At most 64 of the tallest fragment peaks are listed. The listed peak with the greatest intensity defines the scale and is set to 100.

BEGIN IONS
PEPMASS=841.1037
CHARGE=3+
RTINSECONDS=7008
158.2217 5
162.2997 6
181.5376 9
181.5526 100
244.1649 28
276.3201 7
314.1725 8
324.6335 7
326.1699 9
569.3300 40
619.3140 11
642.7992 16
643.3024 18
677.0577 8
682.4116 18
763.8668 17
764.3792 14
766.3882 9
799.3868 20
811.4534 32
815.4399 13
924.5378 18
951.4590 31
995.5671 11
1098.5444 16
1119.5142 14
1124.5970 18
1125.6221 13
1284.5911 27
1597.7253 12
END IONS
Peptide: [+57.0215]-IREYFGQFGEIEAIELPIDPK
Confidence in the match: speculative
Other contenders: IRE[+57.0215]YFGQFGEIEAIELPIDPK, speculative
Measured neutral mass: 2520.289 Da
Peak assignments (first sequence):
y2	244.16
y5	569.33
y6	682.41
y7	811.45
y8	924.54
y9	995.57
b4	619.31
b5	766.39
b7	951.46
b8	1098.54
b10	1284.59
b10(2+)	642.80
b12(2+)	763.87
b13(2+)	799.39
internal IEA	314.17
internal PID	326.17
b10(2+) isotope	643.30

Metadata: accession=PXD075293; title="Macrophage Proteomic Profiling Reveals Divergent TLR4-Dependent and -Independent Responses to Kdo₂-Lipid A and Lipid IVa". The sample was taken from Mus musculus. Immortalized mouse bone-marrow-derived macrophages were stimulated with hexa-acylated Kdo2-lipid A or tetra-acylated lipid IVa extracellularly, by transfection, or by Pam3CSK4 priming followed by transfection (non-canonical inflammasome stimulation), and profiled by label-free proteomics. These runs are a pilot comparing acyloxyacyl hydrolase (AOAH) knockout and wild-type macrophages under double stimulation with Kdo2-lipid A. The sample: strain: immortalized bone-marrow-derived macrophages (iBMDM); material: cells; genotype: wild type; treatment: Pam3CSK4 priming then transfected Kdo2-lipid A (double stimulation); time: 6 h priming then 24 h transfection. The proteins were cleaved with trypsin. Peptides were fragmented with HCD and the spectra were recorded on LTQ Orbitrap Elite.